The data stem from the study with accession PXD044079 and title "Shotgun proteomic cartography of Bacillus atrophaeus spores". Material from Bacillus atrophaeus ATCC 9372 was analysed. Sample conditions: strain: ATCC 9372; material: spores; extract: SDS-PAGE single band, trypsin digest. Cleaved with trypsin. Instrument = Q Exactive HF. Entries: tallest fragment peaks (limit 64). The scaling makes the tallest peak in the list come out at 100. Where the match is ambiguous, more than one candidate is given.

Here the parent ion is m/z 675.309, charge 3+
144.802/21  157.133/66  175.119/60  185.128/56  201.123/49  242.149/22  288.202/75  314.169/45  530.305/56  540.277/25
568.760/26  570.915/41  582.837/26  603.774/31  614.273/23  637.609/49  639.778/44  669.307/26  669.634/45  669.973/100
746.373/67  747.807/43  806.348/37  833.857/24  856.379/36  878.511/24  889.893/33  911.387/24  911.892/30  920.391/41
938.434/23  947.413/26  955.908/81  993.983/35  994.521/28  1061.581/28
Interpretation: IAEVAYHVNQDTDNIGAR + a calcium ion in place of two protons (+37.947 Da) (site open)
P(correct): 0.40
Labelled peaks:
157.133,a2
175.119,y1
185.128,b2
242.149,int IGA
314.169,b3
530.305,y5
639.778,b11(2+)
669.307,p-18(3+)
669.634,p-17(3+)
669.973,p-17(3+)+i
746.373,y7
747.807,b13(2+)
806.348,y14(2+)
889.893,b16(2+)
911.387,y16-18(2+)
911.892,y16-17(2+)
920.391,y16(2+)
947.413,y17-17(2+)
955.908,y17(2+)